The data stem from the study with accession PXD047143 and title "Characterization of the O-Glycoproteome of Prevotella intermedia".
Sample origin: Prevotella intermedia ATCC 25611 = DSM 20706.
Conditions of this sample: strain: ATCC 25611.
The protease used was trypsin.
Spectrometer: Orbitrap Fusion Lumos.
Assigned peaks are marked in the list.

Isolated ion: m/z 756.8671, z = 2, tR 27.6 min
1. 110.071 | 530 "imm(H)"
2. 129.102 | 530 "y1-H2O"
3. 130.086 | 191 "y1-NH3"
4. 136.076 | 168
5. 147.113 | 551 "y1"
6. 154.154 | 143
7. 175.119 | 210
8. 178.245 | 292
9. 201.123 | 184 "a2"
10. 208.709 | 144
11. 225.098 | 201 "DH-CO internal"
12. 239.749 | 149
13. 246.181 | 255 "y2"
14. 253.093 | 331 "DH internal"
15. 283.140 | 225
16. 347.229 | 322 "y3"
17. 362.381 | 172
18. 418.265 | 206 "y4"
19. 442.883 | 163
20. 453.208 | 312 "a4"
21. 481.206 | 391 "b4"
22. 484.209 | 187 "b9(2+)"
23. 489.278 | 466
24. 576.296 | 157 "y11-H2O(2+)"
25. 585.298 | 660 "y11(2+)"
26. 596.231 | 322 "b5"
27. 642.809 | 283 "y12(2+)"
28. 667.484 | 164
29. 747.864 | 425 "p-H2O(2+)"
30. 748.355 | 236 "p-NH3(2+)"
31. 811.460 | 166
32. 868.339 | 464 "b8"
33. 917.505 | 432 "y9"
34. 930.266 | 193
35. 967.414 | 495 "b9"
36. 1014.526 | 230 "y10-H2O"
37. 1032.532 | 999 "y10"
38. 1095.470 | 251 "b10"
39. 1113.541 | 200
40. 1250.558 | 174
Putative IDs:
1. DLDHN(+0.98)SANVQATVK (0.99)
Mods: deamidation on N5
Chemical formula: C62H101N19O25
Precursor mass error: -1.3 ppm
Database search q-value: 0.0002
Observed mass: 1511.720 Da
Order not shown by the fragments: D1-L2, S6-N8